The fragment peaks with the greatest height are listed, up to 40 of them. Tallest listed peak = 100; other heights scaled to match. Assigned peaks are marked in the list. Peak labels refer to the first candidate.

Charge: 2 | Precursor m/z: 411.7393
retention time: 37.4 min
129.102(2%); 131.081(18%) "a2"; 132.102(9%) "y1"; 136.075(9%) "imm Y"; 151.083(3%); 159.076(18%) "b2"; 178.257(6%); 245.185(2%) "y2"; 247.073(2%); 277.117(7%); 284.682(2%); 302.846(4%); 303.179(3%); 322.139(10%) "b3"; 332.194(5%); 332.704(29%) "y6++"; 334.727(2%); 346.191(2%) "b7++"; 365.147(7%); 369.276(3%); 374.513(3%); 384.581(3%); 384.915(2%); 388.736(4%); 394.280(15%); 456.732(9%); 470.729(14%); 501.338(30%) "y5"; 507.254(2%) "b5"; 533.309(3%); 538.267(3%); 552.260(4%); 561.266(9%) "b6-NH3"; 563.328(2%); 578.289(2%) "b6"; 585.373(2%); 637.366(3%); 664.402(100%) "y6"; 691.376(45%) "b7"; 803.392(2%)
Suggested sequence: SAYGKAIL
Est. probability: 0.99
Modified residues: none
Explained intensity: 71%
Bond coverage: 5 of 7
Source protein: Endothelial PAS domain-containing protein 1 (EPAS1, Q99814)
Protein positions: 425-432
Species: Homo sapiens

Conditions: Source species: Homo sapiens. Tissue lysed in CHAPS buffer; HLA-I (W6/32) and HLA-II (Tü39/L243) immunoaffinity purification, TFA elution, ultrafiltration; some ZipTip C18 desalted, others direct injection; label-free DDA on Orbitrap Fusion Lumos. The sample: material: brain tumor tissue; clinical group: medulloblastoma; extract: HLA class I immunoprecipitation (W6/32). The spectra come from peptides that were not subjected to protease digestion. Instrument: Orbitrap Fusion Lumos; fragmentation: CID.